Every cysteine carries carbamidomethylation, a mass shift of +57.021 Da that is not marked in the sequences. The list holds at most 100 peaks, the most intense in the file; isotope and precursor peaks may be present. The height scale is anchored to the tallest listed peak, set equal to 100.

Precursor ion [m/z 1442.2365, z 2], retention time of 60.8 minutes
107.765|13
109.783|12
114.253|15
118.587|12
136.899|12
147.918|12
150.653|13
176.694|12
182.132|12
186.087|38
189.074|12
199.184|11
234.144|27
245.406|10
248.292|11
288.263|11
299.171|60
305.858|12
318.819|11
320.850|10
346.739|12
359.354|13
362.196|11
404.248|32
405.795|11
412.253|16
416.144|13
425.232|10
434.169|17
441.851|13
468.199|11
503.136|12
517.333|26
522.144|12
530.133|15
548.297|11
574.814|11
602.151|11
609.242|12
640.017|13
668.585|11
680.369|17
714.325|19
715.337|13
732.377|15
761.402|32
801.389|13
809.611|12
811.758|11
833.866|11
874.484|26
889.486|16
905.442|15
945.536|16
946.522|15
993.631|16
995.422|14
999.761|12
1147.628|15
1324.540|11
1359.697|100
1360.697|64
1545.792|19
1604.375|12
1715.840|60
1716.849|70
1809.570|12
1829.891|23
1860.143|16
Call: GQILTM[Oxidation]ANPIIGNGGAPDTTALDELGLSK
Probability: 90%
Modifications: oxidation on M6
Chemical formula: C123H207N33O44S
Calculated mass: 2882.4695 Da
Precursor mass error: -3.8 ppm
Explained intensity: 45%
Bond coverage: 11 of 28
Residues the ladder does not order: G1-Q2, T5-I11, G12-A16, P17-D18, T19-A21, D23-E24, G26-L27, S28-K29
Annotated peaks:
ion	m/z
b2	186.087
y2	234.144
b3	299.171
y4	404.248
b4	412.253
int TM[Oxidation]AN	434.169
y5	517.333
y7	761.402
y8	874.484
y11	1147.628
y13	1359.697
y13 iso1	1360.697
y18	1715.840
y18 iso1	1716.849

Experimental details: The analysed material came from Homo sapiens. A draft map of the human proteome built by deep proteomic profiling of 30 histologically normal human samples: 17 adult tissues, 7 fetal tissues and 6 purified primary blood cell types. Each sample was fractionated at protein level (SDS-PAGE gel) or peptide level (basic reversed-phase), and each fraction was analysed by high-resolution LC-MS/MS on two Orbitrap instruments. The sample: clinical group: histologically normal; time: adult; material: liver; extract: SDS-PAGE gel protein fractionation; method: gel fractionation, LTQ Orbitrap Velos; fraction: 03. The digesting enzyme was trypsin. Fragmentation by HCD.